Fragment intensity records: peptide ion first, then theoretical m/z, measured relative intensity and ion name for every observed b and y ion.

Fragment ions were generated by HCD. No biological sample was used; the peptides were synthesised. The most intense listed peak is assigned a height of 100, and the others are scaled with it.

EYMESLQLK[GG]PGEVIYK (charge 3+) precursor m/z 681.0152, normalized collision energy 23
805.445 <100> (y7)
403.226 <25> (y7(2+))
874.966 <25> (y14(2+))
524.295 <23> (y8(2+))
744.925 <20> (y12(2+))
809.446 <19> (y13(2+))
580.837 <10> (y9(2+))
1047.583 <8> (y8)
293.113 <7> (b2)
701.409 <7> (y11(2+))
644.867 <6> (y10(2+))
147.113 <3> (y1)
310.176 <3> (y2)
618.800 <3> (b9(2+))
708.393 <3> (y6)
956.498 <3> (y15(2+))
994.455 <3> (b8)
881.371 <2> (b7)
1160.667 <2> (y9)
1236.593 <2> (b9)
423.260 <1> (y3)
424.154 <1> (b3)
522.329 <1> (y4)
753.312 <1> (b6)
866.435 <1> (b14(2+))

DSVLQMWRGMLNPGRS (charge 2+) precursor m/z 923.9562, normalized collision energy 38
866.443 <100> (y15(2+))
416.225 <57> (y4)
302.135 <55> (b3)
822.927 <43> (y14(2+))
831.414 <43> (y8)
415.219 <29> (b4)
203.066 <25> (b2)
871.435 <22> (b15(2+))
530.268 <20> (y5)
543.277 <12> (b5)
643.352 <12> (y6)
1431.687 <12> (b12)
587.301 <10> (y10(2+))
1317.644 <8> (b11)
1432.694 <8> (y12)
262.151 <6> (y2)
319.172 <6> (y3)
652.821 <6> (y11(2+))
1204.560 <6> (b10)
106.050 <4> (y1)
674.318 <4> (b6)
716.850 <4> (y12(2+))
773.393 <4> (y13(2+))
774.393 <4> (y7)
1073.520 <4> (b9)
764.874 <2> (b13(2+))

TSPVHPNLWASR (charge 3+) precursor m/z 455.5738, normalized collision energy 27
588.817 <100> (y10(2+))
843.447 <76> (y7)
490.757 <44> (y8(2+))
189.087 <37> (b2)
422.227 <26> (y7(2+))
632.352 <26> (y5)
333.188 <23> (y3)
519.267 <20> (y4)
746.394 <7> (y6)
980.506 <6> (y8)
175.119 <5> (y1)
540.291 <5> (y9(2+))
262.151 <3> (y2)
260.137 <2> (y4(2+))
522.267 <2> (b5)

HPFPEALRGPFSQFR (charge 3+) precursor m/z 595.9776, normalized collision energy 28
824.933 <100> (y14(2+))
702.873 <75> (y12(2+))
776.407 <48> (y13(2+))
235.119 <25> (b2)
589.825 <7> (y10(2+))
175.119 <5> (y1)
838.421 <5> (y7)
382.187 <2> (b3)

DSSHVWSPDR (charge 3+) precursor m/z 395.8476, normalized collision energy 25
387.199 <100> (y3)
474.231 <48> (y4)
492.238 <34> (y8(2+))
660.310 <34> (y5)
194.103 <30> (y3(2+))
175.119 <22> (y1)
759.378 <21> (y6)
535.754 <19> (y9(2+))
526.226 <16> (b5)
427.157 <13> (b4)
448.722 <11> (y7(2+))
203.066 <10> (b2)
290.146 <10> (y2)
237.619 <7> (y4(2+))
712.305 <6> (b6)
356.656 <3> (b6(2+))
400.172 <3> (b7(2+))
799.337 <3> (b7)
330.659 <2> (y5(2+))

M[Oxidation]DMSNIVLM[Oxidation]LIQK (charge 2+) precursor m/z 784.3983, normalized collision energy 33
263.070 <100> (b2)
394.110 <75> (b3)
860.527 <72> (y7)
761.459 <53> (y6)
1174.686 <29> (y10)
648.375 <28> (y5)
275.171 <27> (y2)
501.340 <26> (y4)
708.269 <24> (b6)
388.255 <22> (y3)
973.611 <21> (y8)
1087.654 <18> (y9)
595.185 <12> (b5)
147.113 <11> (y1)
481.142 <11> (b4)
1305.727 <7> (y11)
807.338 <5> (b7)
920.422 <4> (b8)
1067.457 <4> (b9)
1420.754 <3> (y12)
1180.541 <2> (b10)

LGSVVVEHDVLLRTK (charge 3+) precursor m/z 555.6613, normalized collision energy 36
654.885 <100> (y11(2+))
844.525 <88> (y7)
981.584 <86> (y8)
491.296 <76> (y8(2+))
1110.627 <76> (y9)
776.446 <71> (y14(2+))
729.498 <60> (y6)
605.351 <56> (y10(2+))
1209.695 <54> (y10)
171.113 <52> (b2)
630.430 <48> (y5)
258.145 <37> (b3)
555.817 <37> (y9(2+))
517.346 <29> (y4)
747.936 <27> (y13(2+))
404.262 <20> (y3)
704.420 <20> (y12(2+))
1308.763 <15> (y11)
147.113 <13> (y1)
684.393 <4> (b7)
357.213 <3> (b4)

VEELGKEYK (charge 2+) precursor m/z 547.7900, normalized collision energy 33
866.462 <100> (y7)
229.118 <78> (b2)
624.335 <52> (y5)
737.419 <48> (y6)
995.504 <41> (y8)
147.113 <34> (y1)
310.176 <33> (y2)
358.161 <31> (b3)
498.256 <21> (y8(2+))
433.735 <13> (y7(2+))
785.404 <11> (b7)
439.219 <10> (y3)
369.213 <7> (y6(2+))
948.467 <7> (b8)
567.314 <5> (y4)

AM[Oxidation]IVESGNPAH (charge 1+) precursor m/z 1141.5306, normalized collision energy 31
324.167 <100> (y3)
156.077 <42> (y1)
582.263 <32> (y6)
332.164 <25> (b3)
495.231 <23> (y5)
219.080 <21> (b2)
438.210 <19> (y4)
711.306 <18> (y7)
431.232 <17> (b4)
810.374 <12> (y8)
818.371 <8> (b8)
923.458 <8> (y9)
227.114 <7> (y2)
560.275 <7> (b5)
986.461 <5> (b10)

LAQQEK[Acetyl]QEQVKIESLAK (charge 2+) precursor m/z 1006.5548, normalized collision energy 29
418.266 <100> (y4)
788.488 <99> (y7)
547.309 <88> (y5)
218.150 <77> (y2)
1144.657 <69> (y10)
1272.716 <63> (y11)
660.393 <60> (y6)
313.187 <55> (b3)
1015.615 <49> (y9)
1442.821 <48> (y12)
914.494 <44> (y15(2+))
570.288 <43> (b5)
147.113 <42> (y1)
1224.622 <41> (b10)
740.394 <40> (b6)
887.556 <39> (y8)
441.246 <34> (b4)
850.465 <33> (y14(2+))
950.013 <33> (y16(2+))
331.234 <32> (y3)
1571.864 <32> (y13)
868.452 <31> (b7)
185.128 <30> (b2)
1125.553 <25> (b9)
841.441 <23> (b14(2+))
897.983 <18> (b15(2+))
1465.801 <17> (b12)
786.436 <14> (y13(2+))
721.914 <10> (y12(2+))
933.502 <8> (b16(2+))
1594.844 <8> (b13)